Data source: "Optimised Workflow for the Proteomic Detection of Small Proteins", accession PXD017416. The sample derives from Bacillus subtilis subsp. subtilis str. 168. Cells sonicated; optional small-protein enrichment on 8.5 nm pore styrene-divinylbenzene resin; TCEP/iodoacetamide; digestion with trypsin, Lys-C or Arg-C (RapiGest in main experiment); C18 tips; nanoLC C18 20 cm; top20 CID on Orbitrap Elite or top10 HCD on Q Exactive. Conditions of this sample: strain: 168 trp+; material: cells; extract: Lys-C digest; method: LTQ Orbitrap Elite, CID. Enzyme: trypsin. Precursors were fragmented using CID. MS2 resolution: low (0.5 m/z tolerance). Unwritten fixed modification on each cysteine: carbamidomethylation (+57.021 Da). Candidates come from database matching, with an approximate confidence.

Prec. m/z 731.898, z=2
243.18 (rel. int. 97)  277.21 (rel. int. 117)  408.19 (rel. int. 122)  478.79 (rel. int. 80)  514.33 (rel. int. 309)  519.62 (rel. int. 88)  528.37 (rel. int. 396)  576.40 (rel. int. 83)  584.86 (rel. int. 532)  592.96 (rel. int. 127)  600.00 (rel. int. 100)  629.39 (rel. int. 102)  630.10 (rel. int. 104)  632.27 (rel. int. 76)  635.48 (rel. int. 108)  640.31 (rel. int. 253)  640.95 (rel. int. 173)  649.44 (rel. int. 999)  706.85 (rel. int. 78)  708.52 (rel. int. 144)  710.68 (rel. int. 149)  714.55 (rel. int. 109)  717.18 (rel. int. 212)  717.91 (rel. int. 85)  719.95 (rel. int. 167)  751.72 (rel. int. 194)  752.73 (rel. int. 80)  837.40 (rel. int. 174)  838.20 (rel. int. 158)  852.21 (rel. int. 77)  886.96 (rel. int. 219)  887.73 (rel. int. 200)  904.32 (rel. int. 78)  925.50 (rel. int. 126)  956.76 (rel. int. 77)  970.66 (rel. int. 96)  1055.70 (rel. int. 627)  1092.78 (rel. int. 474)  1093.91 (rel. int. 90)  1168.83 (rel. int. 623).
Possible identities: {"[Carbamyl]-DVLETARKVLEF": "long shot"}
Precursor neutral mass: 1461.781 Da
Peak identities: 277.21 [y2-H2O], 408.19 [y3], 478.79 [b8²⁺], 528.37 [b9²⁺], 584.86 [b10²⁺], 635.48 [y5], 649.44 [b11²⁺], 956.76 [b8], 1055.70 [b9], 1092.78 [y9], 1093.91 [y9 iso1], 1168.83 [b10]